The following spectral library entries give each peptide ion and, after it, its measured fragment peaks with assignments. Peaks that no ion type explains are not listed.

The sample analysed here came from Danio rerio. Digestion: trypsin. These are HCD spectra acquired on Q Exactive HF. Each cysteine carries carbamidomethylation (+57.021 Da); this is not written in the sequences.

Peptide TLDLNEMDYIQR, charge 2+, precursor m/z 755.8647
175.119 406 y1
187.144 999 a2
197.128 97 b2-H2O
215.139 367 b2
303.177 220 y2
330.166 676 b3
579.320 315 y4
694.347 206 y5
825.392 498 y6
954.436 342 y7
1051.437 122 y8-NH3
1181.555 258 y9
1296.593 638 y10
Confidence: very high